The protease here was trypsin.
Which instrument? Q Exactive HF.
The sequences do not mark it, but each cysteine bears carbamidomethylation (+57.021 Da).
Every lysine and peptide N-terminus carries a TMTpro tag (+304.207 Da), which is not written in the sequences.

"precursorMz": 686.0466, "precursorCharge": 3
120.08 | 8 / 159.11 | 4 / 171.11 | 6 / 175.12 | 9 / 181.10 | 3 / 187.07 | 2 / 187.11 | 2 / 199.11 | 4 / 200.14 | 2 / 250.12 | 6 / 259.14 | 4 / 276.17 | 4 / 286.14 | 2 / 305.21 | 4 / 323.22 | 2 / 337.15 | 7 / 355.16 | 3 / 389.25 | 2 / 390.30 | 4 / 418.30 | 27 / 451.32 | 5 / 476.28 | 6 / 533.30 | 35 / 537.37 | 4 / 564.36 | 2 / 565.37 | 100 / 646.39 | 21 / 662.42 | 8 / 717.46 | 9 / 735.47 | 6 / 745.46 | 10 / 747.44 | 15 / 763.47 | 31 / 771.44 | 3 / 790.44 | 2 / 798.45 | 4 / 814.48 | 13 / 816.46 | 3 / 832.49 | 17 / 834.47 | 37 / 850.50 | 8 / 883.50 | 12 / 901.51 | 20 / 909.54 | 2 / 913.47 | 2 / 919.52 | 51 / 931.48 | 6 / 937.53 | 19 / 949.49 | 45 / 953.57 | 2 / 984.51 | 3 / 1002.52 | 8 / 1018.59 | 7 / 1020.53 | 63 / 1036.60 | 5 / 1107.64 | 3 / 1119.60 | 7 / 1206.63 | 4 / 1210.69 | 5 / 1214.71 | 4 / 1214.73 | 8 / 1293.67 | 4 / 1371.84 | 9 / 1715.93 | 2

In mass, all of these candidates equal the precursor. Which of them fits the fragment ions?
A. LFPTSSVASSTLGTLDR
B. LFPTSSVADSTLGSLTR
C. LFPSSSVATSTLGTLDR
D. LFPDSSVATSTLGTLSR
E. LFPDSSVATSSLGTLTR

It's B: LFPTSSVADSTLGSLTR.

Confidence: high, 99%
Annotation: b2 = 565.37, y10 = 1020.53, b6-H2O = 919.52, y9 = 949.49, y8 = 834.47, y5 = 533.30, b4 = 763.47, b1 = 418.30, y6 = 646.39, b6 = 937.53, b5-H2O = 832.49, y7 = 747.44, b4-H2O = 745.46, y1 = 175.12, Imm-F = 120.08, y10-H2O = 1002.52, b5 = 850.50, b3 = 662.42, y11 = 1119.60, b7-H2O = 1018.59, a4 = 735.47, y4 = 476.28, int(VA) = 171.11, y9-H2O = 931.48, b7 = 1036.60, y12 = 1206.63, whole tag = 305.21, y13 = 1293.67, a2 = 537.37, int(SV-CO) = 159.11, int(PT) = 199.11, y2 = 276.17, y2-NH3 = 259.14, a1 = 390.30, int(PT-H2O) = 181.10, y8-H2O = 816.46, b8 = 1107.64, int(SV) = 187.11, y3 = 389.25, a6 = 909.54, int(AD) = 187.07, int(PTS) = 286.14